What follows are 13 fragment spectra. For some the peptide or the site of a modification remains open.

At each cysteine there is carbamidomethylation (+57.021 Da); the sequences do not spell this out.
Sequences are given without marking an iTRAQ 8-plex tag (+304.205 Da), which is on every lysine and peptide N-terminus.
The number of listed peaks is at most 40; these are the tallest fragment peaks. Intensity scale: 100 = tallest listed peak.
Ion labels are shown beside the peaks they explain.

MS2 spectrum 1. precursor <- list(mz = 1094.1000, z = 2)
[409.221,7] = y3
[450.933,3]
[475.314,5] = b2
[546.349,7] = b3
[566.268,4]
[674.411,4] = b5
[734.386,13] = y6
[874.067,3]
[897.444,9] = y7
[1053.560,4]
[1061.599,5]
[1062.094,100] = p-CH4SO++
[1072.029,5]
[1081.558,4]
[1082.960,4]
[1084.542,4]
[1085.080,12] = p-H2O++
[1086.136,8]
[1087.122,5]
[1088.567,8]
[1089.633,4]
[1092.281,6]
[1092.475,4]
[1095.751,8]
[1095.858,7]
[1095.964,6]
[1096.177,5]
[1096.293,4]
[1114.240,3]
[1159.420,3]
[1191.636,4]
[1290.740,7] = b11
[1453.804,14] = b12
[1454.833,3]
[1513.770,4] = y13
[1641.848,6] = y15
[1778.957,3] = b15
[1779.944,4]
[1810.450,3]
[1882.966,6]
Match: GLAGAGSLM[Oxidation]IVYPLDYAR (prob. 75%)
Observed mass: 2186.185 Da

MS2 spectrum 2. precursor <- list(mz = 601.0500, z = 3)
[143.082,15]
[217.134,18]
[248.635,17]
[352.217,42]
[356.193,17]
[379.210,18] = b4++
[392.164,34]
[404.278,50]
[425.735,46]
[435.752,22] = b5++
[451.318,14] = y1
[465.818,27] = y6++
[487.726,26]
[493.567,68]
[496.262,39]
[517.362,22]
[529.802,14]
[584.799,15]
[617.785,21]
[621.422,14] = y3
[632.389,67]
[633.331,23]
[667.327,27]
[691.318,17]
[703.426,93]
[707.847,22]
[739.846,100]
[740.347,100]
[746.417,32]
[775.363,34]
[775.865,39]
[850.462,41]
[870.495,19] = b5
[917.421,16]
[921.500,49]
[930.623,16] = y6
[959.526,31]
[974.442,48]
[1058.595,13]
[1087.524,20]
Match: ISDHLPVLGIK isolated at M+1 (prob. 25%)
Observed mass: 1800.128 Da (M+1 peak)

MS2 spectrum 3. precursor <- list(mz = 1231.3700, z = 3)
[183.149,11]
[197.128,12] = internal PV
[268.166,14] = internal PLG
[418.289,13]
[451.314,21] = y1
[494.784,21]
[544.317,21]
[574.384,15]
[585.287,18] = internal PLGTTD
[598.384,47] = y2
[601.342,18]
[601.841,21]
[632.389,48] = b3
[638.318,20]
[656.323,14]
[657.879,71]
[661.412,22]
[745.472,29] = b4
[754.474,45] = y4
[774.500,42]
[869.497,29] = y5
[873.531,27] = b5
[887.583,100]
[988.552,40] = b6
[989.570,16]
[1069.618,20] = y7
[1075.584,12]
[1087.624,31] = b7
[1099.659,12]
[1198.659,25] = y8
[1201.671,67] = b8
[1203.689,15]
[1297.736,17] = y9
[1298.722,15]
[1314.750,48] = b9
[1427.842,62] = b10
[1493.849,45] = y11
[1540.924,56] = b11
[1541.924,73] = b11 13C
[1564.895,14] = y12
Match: DLVLQDVNILLPLGTTDAPVVESIDGVFK isolated at M+3 (prob. 98%)
Mods: only the fixed ones; Intensity explained: 63%; Observed mass: 3691.088 Da (M+3 peak)

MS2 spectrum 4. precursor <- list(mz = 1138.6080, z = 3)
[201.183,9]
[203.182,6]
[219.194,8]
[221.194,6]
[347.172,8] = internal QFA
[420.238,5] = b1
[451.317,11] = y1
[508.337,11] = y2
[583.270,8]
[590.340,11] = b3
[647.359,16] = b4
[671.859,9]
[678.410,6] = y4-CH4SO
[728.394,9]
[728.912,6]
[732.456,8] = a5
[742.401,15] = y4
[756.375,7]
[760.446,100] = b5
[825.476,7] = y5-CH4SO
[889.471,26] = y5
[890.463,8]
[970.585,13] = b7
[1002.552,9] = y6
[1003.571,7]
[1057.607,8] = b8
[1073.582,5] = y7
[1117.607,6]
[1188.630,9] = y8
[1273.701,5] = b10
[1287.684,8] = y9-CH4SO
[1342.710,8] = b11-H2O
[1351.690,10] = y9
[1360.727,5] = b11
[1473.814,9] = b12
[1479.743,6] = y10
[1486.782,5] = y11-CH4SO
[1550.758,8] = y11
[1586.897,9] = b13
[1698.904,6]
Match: DGIGIPLSSESLLQFAQYDAIFSM[Oxidation]GK isolated at M+2 (prob. 95%)
Mods: oxidation on M24; Intensity explained: 78%; Observed mass: 3412.802 Da (M+2 peak)

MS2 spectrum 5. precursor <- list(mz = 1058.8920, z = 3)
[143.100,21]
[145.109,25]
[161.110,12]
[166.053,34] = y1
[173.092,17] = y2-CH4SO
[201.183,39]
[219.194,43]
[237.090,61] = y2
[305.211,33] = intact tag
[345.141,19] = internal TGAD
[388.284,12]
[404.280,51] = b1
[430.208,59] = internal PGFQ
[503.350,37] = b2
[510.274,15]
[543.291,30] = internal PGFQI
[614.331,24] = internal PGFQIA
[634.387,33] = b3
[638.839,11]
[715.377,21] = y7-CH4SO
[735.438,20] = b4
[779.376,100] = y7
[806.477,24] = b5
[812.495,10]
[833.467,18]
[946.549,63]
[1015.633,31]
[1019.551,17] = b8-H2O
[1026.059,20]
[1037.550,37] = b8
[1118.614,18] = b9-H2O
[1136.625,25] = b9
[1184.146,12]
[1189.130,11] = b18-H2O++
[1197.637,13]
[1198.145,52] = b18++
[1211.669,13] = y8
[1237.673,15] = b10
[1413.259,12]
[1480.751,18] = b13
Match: VVMTASGSVTGADFSTFKPGFQIAM[Oxidation] isolated at M+1 (prob. 99%)
Mods: oxidation on M25; Intensity explained: 68%; Observed mass: 3173.654 Da (M+1 peak)

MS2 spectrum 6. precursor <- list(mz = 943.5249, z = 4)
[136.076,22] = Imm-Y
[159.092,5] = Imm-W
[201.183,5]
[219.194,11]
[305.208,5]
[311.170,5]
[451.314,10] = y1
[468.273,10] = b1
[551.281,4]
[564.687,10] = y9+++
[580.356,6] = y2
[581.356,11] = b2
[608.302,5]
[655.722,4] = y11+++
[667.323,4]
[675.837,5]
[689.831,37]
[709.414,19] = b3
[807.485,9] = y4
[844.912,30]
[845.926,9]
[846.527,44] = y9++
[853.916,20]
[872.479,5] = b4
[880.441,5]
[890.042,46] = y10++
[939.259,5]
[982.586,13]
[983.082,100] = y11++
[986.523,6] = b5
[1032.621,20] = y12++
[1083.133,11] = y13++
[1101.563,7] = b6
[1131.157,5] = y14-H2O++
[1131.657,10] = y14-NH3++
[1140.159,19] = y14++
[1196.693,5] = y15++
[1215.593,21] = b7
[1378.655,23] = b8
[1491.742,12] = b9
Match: YLQYNDNYLNTVWSPLEKLNLEK isolated at M+1 (prob. 99%)
Mods: only the fixed ones; Intensity explained: 73%; Observed mass: 3770.070 Da (M+1 peak)

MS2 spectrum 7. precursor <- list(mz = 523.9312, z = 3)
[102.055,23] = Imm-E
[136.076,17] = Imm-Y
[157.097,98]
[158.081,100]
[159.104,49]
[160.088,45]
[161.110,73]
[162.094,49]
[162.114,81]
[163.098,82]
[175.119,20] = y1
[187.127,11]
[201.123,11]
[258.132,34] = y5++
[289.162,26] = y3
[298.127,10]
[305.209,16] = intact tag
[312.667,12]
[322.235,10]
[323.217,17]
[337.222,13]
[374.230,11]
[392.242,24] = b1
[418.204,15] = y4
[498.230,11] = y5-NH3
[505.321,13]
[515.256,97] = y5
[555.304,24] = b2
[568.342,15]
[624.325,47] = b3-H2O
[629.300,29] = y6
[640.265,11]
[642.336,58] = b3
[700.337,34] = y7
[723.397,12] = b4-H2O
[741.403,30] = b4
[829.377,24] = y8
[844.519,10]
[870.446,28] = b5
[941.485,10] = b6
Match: SYSVQ[Deamidated]ANPEGGR (prob. 99%)
Mods: deamidation on Q5; Intensity explained: 44%; Observed mass: 1568.772 Da

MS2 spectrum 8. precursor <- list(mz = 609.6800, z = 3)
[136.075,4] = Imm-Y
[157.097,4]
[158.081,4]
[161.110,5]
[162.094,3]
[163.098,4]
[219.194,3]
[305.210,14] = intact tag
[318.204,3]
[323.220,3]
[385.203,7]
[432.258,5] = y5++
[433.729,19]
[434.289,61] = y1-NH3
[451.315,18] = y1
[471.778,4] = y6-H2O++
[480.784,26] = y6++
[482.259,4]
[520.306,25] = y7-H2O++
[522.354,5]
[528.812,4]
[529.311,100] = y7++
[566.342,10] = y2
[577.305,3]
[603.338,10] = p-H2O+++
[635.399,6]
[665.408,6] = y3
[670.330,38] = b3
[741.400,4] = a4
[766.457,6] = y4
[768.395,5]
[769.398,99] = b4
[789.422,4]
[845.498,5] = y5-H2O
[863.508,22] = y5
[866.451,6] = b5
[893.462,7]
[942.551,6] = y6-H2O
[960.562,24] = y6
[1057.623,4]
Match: SYDVPPPTVDK isolated at M+1 (prob. 99%)
Mods: only the fixed ones; Intensity explained: 84%; Observed mass: 1826.018 Da (M+1 peak)

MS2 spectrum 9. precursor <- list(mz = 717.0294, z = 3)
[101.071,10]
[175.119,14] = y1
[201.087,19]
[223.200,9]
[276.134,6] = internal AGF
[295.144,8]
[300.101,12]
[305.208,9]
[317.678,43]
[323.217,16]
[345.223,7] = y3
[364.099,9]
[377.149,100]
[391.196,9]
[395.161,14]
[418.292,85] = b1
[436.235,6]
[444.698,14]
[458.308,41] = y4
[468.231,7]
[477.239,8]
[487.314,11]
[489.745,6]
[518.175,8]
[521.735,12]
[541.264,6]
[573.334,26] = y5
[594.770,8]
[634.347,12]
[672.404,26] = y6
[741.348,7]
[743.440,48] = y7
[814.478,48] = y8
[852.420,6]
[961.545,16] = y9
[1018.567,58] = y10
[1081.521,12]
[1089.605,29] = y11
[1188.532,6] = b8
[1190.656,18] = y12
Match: ICM[Dioxidation]M[Oxidation]ATAGFAAVDLGLR (prob. 90%)
Mods: dioxidation on M3 and oxidation on M4; Intensity explained: 53%; Observed mass: 2148.066 Da

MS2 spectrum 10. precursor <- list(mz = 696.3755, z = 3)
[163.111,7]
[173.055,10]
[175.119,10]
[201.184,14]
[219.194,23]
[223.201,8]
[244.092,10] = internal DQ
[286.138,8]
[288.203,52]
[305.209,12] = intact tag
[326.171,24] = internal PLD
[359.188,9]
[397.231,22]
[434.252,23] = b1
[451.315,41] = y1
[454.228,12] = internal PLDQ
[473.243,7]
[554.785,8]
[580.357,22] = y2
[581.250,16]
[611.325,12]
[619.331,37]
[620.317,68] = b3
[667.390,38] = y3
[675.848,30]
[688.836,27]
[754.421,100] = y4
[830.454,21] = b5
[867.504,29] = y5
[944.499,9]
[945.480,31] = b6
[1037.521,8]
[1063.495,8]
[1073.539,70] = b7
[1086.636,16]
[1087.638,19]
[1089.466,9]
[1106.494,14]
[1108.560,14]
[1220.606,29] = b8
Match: EGQ[Deamidated]PLDQFISSEK (prob. 95%)
Mods: deamidation on Q3; Intensity explained: 57%; Observed mass: 2086.105 Da

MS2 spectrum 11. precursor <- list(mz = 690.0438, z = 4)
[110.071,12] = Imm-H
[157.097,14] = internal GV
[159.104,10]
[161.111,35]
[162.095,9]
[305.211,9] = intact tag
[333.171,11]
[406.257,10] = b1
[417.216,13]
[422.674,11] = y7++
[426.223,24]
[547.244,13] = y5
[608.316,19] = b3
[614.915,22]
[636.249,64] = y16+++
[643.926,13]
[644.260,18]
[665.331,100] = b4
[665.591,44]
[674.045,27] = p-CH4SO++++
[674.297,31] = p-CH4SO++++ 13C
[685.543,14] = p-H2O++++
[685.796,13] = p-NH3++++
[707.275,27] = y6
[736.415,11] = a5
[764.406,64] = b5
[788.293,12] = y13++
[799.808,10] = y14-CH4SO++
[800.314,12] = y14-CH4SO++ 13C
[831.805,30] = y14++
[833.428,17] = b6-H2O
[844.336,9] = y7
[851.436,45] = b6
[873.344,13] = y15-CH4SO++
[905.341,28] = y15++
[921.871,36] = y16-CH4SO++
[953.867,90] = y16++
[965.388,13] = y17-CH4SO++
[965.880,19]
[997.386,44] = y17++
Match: TSDGVSPFSCHM[Oxidation]ESAHCGEGER (prob. 95%)
Mods: oxidation on M12; Intensity explained: 79%; Observed mass: 2756.146 Da

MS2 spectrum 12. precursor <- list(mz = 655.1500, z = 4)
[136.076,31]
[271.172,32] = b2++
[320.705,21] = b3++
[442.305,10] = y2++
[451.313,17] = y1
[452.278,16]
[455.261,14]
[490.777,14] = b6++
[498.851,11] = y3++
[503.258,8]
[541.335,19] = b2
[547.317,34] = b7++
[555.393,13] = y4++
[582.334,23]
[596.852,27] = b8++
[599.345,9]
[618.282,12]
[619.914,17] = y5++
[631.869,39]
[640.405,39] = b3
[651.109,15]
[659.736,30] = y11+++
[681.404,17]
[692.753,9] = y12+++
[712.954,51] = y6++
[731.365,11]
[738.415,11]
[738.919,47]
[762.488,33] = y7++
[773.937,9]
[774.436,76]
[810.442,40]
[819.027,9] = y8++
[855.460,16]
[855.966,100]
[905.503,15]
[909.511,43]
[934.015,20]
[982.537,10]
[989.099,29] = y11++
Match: VHVPDQLVWELIKK isolated at M+1 (prob. 99%)
Mods: only the fixed ones; Intensity explained: 41%; Observed mass: 2616.571 Da (M+1 peak)

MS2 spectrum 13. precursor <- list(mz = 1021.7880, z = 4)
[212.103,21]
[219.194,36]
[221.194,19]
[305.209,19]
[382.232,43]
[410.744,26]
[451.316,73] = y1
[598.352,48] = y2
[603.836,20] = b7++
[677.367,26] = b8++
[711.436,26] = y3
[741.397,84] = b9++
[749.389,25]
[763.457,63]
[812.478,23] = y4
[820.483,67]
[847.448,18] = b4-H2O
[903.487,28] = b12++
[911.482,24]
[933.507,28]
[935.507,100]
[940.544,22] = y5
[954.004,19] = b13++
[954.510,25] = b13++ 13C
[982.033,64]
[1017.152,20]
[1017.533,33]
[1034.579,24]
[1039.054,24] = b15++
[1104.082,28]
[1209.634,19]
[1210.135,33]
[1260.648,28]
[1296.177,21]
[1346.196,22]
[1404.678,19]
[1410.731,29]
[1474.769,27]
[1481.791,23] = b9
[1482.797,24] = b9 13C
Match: FRCPEVLFQPNLTGLEMDGIADSTFQTIM[Oxidation]K isolated at M+1 (prob. 85%)
Mods: oxidation on M29; Intensity explained: 37%; Observed mass: 4083.123 Da (M+1 peak)

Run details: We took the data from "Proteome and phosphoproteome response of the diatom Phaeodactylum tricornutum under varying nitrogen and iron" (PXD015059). Species sampled: Phaeodactylum tricornutum. Digestion of the proteins employed trypsin. Which instrument? LTQ Orbitrap Velos.